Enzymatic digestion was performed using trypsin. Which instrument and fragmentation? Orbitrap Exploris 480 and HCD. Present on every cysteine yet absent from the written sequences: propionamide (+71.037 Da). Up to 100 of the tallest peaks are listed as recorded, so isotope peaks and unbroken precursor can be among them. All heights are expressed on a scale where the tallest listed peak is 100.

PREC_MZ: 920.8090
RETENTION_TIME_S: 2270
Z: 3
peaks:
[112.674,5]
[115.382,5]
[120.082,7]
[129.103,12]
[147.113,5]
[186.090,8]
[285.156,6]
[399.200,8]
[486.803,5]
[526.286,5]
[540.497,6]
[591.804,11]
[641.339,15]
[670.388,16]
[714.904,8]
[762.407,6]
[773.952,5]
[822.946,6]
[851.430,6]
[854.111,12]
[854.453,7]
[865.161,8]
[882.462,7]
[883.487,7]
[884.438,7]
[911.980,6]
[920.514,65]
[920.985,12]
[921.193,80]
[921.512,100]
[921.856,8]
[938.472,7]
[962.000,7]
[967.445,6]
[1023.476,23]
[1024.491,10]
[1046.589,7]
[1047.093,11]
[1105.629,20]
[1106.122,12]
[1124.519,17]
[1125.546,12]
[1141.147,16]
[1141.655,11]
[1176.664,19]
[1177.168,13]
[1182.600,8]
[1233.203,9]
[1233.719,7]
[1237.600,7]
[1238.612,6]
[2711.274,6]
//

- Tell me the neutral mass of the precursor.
  The expression (m/z − 1.00728) × 3 evaluates to 2759.405 Da.

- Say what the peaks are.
  y1 +K (147.113); y7 (851.430); y9 +GD (1023.476); y10 +T (1124.519); y11 +L (1237.600); y16^2 (911.980); b2 +AN (186.090); b3 +V (285.156); b4 +N (399.200); b9 (938.472); b10^2 +I (526.286); b11 +M (1182.600); b11^2 (591.804); b12^2 +V (641.339); b14^2 +LE (762.407); y1-H2O (129.103); y11 13C (1238.612)

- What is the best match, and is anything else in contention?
  ANVNPQKEGIMVLELTGDNYEQGLK, 99%